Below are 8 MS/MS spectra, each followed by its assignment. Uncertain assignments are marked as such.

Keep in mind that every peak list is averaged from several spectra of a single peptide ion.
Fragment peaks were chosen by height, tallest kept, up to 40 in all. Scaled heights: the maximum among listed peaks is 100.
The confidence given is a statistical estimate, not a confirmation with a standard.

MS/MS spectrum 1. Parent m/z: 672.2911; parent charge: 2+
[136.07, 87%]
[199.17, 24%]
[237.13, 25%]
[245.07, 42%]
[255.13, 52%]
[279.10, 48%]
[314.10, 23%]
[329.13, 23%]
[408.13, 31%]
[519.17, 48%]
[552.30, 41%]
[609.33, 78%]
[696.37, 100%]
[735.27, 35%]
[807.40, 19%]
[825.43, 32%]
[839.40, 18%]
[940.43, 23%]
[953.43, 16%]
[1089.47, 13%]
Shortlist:
1. Q[Gln->pyro-Glu]EYDESGPSIVH, probability 0.99
Explained intensity: 71%
Identified fragments: {"136.07": "imm. Y", "237.13": "y2-H2O", "255.13": "y2", "519.17": "b4", "552.30": "y5", "609.33": "y6", "696.37": "y7", "735.27": "b6", "807.40": "y8-H2O", "825.43": "y8", "940.43": "y9", "1089.47": "b10"}

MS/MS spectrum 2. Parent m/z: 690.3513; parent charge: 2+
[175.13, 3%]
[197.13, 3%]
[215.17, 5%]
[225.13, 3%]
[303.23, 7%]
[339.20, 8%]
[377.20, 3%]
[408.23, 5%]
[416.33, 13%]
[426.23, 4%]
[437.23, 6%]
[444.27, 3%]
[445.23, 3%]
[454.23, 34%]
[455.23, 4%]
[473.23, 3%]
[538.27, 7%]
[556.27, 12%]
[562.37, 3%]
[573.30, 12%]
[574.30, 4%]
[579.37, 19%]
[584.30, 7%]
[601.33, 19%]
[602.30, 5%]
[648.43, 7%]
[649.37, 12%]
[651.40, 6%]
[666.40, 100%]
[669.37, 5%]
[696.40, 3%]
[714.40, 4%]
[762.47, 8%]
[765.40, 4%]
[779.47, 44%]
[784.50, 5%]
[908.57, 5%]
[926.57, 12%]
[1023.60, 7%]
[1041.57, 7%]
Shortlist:
1. E[Glu->pyro-Glu]LNDFISYLQR, probability 0.99
Explained intensity: 86%
Identified fragments: {"175.13": "y1", "197.13": "a2", "225.13": "b2", "303.23": "y2", "339.20": "b3", "416.33": "y3", "426.23": "a4", "437.23": "b4-NH3", "454.23": "b4", "455.23": "b4 iso1", "562.37": "y4-NH3", "573.30": "a5", "579.37": "y4", "584.30": "b5-NH3", "601.33": "b5", "602.30": "b5 iso1", "648.43": "y5-H2O", "649.37": "y5-NH3", "666.40": "y5", "696.40": "b6-H2O", "714.40": "b6", "762.47": "y6-NH3", "779.47": "y6", "784.50": "b7-NH3", "908.57": "y7-H2O", "926.57": "y7", "1023.60": "y8-H2O", "1041.57": "y8"}

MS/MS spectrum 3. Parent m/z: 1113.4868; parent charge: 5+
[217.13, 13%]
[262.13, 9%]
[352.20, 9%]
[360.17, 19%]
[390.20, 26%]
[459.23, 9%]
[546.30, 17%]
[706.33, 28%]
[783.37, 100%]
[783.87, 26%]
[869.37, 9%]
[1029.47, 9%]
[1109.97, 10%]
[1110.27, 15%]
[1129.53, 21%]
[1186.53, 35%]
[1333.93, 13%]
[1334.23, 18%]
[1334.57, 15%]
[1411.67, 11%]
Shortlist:
1. IMDMVSSQHPWFGMEQEYTLMGTDGHPFGWPSNGFPGPQGPYYC[Carbamidomethyl]GVGADK, probability 0.60
Identified fragments: {"217.13": "a2", "262.13": "y2", "360.17": "b3", "390.20": "y4", "546.30": "y6", "706.33": "y7", "783.37": "y15^2+", "869.37": "y8", "1029.47": "b9", "1110.27": "precursor-H2O^5+", "1129.53": "y10", "1186.53": "y11", "1333.93": "b35^3+", "1411.67": "y13"}

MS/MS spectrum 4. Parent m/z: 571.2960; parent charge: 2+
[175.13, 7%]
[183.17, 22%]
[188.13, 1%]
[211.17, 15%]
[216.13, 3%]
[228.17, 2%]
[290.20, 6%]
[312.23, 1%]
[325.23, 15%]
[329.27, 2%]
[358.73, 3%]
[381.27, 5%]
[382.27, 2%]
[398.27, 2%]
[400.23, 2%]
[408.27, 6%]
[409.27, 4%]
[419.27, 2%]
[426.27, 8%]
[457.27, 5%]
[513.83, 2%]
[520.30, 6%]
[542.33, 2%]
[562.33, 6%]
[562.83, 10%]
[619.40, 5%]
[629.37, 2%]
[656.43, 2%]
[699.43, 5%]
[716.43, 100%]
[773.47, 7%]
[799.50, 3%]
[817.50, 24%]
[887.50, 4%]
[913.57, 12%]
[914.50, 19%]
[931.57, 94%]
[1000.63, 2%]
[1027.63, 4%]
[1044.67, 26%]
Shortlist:
1. PLNTPVTEDR, probability 0.99
Explained intensity: 89%
Identified fragments: {"175.13": "y1", "183.17": "a2", "211.17": "b2", "290.20": "y2", "325.23": "b3", "358.73": "y6^2+", "398.27": "a4", "408.27": "b4-H2O", "419.27": "y3", "426.27": "b4", "457.27": "y8-H2O^2+", "520.30": "y4", "562.33": "precursor-H2O^2+", "619.40": "y5", "699.43": "y6-NH3", "716.43": "y6", "799.50": "y7-H2O", "817.50": "y7", "913.57": "y8-H2O", "914.50": "y8-NH3", "931.57": "y8", "1027.63": "y9-NH3", "1044.67": "y9"}

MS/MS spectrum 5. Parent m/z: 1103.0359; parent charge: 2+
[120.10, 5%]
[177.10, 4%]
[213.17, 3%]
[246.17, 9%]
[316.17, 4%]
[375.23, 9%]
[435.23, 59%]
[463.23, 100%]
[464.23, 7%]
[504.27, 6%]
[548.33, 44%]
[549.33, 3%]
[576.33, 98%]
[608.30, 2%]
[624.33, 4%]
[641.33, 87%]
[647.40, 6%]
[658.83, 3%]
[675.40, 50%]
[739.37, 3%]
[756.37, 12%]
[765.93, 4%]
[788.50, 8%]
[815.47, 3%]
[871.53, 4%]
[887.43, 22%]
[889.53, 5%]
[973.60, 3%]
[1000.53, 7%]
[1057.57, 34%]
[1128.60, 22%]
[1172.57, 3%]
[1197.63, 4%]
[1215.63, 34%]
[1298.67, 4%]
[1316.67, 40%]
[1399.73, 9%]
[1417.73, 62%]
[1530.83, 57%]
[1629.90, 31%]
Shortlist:
1. Q[Gln->pyro-Glu]FGFIVLTTSAGIMDHEEAR, probability 0.99
Explained intensity: 98%
Identified fragments: {"120.10": "imm. F", "246.17": "y2", "316.17": "b3", "375.23": "y3", "435.23": "a4", "463.23": "b4", "464.23": "b4 iso1", "504.27": "y4", "548.33": "a5", "576.33": "b5", "608.30": "y11^2+", "624.33": "y5-NH3", "641.33": "y5", "647.40": "a6", "658.83": "y12^2+", "675.40": "b6", "739.37": "y6-NH3", "756.37": "y6", "765.93": "y14^2+", "788.50": "b7", "815.47": "y15^2+", "871.53": "b8-H2O", "887.43": "y7", "889.53": "b8", "973.60": "b9-NH3", "1000.53": "y8", "1057.57": "y9", "1128.60": "y10", "1197.63": "y11-H2O", "1215.63": "y11", "1298.67": "y12-H2O", "1316.67": "y12", "1399.73": "y13-H2O", "1417.73": "y13", "1530.83": "y14", "1629.90": "y15"}

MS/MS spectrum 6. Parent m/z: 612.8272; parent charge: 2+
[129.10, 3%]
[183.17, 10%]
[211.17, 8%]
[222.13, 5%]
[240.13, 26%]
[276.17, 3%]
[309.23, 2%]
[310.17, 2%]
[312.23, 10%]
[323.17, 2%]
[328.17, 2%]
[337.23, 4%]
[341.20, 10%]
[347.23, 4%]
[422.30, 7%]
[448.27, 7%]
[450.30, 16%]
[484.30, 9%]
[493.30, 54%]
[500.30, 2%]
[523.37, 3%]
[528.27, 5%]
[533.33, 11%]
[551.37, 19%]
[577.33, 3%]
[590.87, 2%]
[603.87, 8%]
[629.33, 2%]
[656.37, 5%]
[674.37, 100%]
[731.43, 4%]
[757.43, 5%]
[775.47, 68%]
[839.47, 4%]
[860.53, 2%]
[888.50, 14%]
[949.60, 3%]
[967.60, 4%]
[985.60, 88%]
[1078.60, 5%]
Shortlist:
1. Q[Gln->pyro-Glu]KPITPETAEK, probability 0.99
Explained intensity: 88%
Identified fragments: {"129.10": "y1-H2O", "222.13": "b2-H2O", "240.13": "b2", "276.17": "y2", "309.23": "a3", "337.23": "b3", "347.23": "y3", "422.30": "a4", "448.27": "y4", "450.30": "b4", "484.30": "y9-H2O^2+", "493.30": "y9^2+", "523.37": "a5", "533.33": "b5-H2O", "551.37": "b5", "577.33": "y5", "603.87": "precursor-H2O^2+", "656.37": "y6-H2O", "674.37": "y6", "757.43": "y7-H2O", "775.47": "y7", "860.53": "b8-H2O", "888.50": "y8", "949.60": "b9", "967.60": "y9-H2O", "985.60": "y9", "1078.60": "b10"}

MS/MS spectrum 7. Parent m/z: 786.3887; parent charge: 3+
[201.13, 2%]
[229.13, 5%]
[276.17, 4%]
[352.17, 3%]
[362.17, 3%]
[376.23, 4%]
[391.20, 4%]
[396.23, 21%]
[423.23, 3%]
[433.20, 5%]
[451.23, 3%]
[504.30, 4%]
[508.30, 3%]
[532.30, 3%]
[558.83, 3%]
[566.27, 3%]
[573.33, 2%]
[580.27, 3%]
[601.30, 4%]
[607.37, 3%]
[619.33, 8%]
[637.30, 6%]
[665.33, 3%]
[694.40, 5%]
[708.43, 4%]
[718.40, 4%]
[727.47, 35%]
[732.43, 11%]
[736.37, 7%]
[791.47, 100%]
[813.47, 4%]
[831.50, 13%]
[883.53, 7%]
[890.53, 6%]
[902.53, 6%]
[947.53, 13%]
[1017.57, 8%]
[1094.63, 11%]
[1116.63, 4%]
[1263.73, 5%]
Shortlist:
1. DLFQDLVADVM[Oxidation]FGVPSVM[Oxidation]VSR, probability 0.99
Explained intensity: 70%
Identified fragments: {"201.13": "a2", "229.13": "b2", "376.23": "b3", "396.23": "y7^2+", "504.30": "b4", "508.30": "y4", "558.83": "b10^2+", "601.30": "b5-H2O", "607.37": "y5", "619.33": "b5", "694.40": "y6", "732.43": "b6", "791.47": "y7", "831.50": "b7", "890.53": "y8", "902.53": "b8", "947.53": "y9", "1017.57": "b9", "1094.63": "y10", "1116.63": "b10", "1263.73": "b11"}

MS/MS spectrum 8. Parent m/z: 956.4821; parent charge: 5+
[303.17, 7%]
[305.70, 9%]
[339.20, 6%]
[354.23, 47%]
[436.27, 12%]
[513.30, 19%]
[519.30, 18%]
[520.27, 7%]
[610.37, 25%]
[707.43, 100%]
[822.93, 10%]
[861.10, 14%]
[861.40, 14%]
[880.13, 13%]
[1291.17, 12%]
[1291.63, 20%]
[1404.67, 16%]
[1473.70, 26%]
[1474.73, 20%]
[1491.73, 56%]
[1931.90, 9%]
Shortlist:
1. Q[Gln->pyro-Glu]LSLQDNLQHMLSPPQITIGPQRPAPSGPGGGSGGGSGGGGGGQPPPLQR, probability 0.60
Identified fragments: {"303.17": "y2", "305.70": "y5^2+", "354.23": "y6^2+", "513.30": "y4", "610.37": "y5", "707.43": "y6", "822.93": "y29-H2O^3+", "861.10": "y30^3+", "880.13": "y31^3+", "1291.17": "y30^2+", "1291.63": "b11", "1404.67": "b12", "1473.70": "b13-H2O", "1491.73": "b13"}

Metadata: Taxon: Rattus norvegicus. Frag. method: CID. Fragment tolerance: 0.5 m/z.